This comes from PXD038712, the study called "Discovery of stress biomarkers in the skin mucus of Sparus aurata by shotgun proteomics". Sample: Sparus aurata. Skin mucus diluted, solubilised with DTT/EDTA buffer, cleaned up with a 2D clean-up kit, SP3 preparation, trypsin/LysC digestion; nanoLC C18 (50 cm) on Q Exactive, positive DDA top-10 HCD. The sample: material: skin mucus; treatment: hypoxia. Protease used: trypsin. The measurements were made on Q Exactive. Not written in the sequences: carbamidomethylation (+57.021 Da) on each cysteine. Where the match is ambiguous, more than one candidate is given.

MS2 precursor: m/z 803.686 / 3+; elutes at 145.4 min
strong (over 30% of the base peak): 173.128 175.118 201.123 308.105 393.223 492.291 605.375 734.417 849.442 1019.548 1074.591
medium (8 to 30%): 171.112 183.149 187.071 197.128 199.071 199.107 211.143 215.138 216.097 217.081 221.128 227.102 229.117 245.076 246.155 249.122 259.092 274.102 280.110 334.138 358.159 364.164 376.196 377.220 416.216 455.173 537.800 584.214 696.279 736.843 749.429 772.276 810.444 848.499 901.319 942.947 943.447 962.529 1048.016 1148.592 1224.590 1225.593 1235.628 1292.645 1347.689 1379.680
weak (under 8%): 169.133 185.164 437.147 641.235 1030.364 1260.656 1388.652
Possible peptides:
  FCFEGMEESGSEGLDELVFAR - 99%
Modifications: only the fixed ones
Neutral mass: 2408.036 Da
Residues whose order the peaks leave open: F1-C2
Matched peaks: internal GL at 171.112, y1 at 175.118, internal EG at 187.071, internal ES-H2O at 199.071, internal LD-CO at 201.123, internal ES at 217.081, internal LD at 229.117, internal DE at 245.076, y2 at 246.155, internal EE at 259.092, internal ESG at 274.102, a2 at 280.110, b2 at 308.105, internal FEG at 334.138, internal LDE at 358.159, y3-NH3 at 376.196, y3 at 393.223, y7-H2O^2+ at 416.216, internal CFE at 437.147, b3 at 455.173, y4 at 492.291, b4 at 584.214, y5 at 605.375, b5 at 641.235, y6 at 734.417, b6 at 772.276, y7 at 849.442, b7 at 901.319, y8 at 962.529, y9 at 1019.548, b8 at 1030.364, y10 at 1148.592, y11 at 1235.628, y12 at 1292.645, y13 at 1379.680